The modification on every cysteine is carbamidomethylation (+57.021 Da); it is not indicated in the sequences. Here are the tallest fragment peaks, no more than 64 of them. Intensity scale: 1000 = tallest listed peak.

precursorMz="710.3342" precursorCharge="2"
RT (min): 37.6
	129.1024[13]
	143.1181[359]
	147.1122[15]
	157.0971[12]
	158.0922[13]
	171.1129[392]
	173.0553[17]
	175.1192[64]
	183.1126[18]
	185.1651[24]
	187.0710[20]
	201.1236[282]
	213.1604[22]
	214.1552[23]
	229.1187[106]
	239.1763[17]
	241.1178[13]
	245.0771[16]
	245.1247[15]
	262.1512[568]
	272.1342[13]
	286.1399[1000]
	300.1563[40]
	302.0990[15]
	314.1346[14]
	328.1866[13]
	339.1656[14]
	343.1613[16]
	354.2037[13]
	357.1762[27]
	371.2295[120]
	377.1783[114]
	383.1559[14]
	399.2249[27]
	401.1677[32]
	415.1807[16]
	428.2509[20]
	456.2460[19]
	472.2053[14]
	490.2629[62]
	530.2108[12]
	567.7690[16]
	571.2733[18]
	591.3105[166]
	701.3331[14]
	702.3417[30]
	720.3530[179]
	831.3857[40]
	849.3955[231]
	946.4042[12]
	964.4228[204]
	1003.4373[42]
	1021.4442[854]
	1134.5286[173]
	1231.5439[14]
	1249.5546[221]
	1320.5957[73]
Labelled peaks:
m/z 143.1181: a2
m/z 158.0922: y1-NH3
m/z 171.1129: b2
m/z 173.0553: internal GD
m/z 175.1192: y1
m/z 187.0710: internal AD
m/z 201.1236: internal DL-CO
m/z 229.1187: internal DL
m/z 245.0771: internal DE
m/z 245.1247: y2-NH3
m/z 262.1512: y2
m/z 286.1399: b3
m/z 300.1563: internal ADL
m/z 302.0990: internal GDE
m/z 357.1762: internal ADLG
m/z 371.2295: a4
m/z 377.1783: y3
m/z 399.2249: b4
m/z 401.1677: internal DLGD
m/z 415.1807: internal LGDE
m/z 428.2509: a5
m/z 456.2460: b5
m/z 490.2629: y4
m/z 567.7690: y10^2
m/z 571.2733: b6
m/z 591.3105: y5
m/z 701.3331: precursor-H2O^2
m/z 702.3417: y6-H2O
m/z 720.3530: y6
m/z 831.3857: y7-H2O
m/z 849.3955: y7
m/z 946.4042: y8-H2O
m/z 964.4228: y8
m/z 1003.4373: y9-H2O
m/z 1021.4442: y9
m/z 1134.5286: y10
m/z 1231.5439: y11-H2O
m/z 1249.5546: y11
m/z 1320.5957: y12
Proposed sequence: VADLGDEETLDSR (prob. 99%)
Modifications: none
Mass error: +0.9 ppm
Matched intensity: 95%
Backbone bonds with an ion: 12 of 12
Protein match: Adenylosuccinate synthetase (purA, A1AZM1)
Residues: 149-161
Species: Paracoccus denitrificans
Measured neutral mass: 1418.654 Da
Residues the ladder does not order: none

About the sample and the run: The sample was obtained from Paracoccus denitrificans PD1222. Mid-exponential cells in minimal medium with succinate or glycolate; SDS lysis with heat and sonication, TCEP reduction, iodoacetamide alkylation, SP3 cleanup, trypsin digestion, C18 desalting; LC-MS/MS on Q Exactive. Recorded for this sample: strain: PD1222; material: cells; time: mid-exponential phase; extract: SDS lysate, tryptic peptides (SP3). Digest: trypsin. MS/MS acquired on Q Exactive.